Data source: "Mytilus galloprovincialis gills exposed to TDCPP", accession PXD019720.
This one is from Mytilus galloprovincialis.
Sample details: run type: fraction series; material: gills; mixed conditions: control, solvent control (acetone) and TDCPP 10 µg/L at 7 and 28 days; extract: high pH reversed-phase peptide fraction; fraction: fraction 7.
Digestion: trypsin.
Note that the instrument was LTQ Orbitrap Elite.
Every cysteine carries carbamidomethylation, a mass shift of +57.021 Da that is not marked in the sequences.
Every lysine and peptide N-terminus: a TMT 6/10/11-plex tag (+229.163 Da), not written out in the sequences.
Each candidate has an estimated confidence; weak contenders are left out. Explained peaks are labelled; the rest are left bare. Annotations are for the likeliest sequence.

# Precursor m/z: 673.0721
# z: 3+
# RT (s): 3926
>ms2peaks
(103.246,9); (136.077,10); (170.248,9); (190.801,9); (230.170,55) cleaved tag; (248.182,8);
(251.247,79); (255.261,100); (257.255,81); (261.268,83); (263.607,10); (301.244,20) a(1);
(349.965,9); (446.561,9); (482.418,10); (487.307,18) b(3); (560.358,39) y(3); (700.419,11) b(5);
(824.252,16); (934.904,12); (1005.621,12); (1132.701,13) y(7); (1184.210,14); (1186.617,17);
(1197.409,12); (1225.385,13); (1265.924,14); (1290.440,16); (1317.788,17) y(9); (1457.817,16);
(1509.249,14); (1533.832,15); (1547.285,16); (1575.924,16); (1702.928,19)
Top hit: VSAVNQGGTGKPSK (prob. 0.90)
Modified residues: only the fixed ones
Elemental formula: C79[13C]12H156N21[15N]3O26
Monoisotopic mass: 2016.1936 Da
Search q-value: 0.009
Protein match: non-specific serine/threonine protein kinase (MGAL_10B021125, A0A8B6EEP5)
Location: 2340-2353
Taxon: Mytilus galloprovincialis
Precursor neutral mass: 2016.194 Da
Residues the ladder does not order: V1-A3, V4-N5, Q6-G7, G8-K11, P12-K14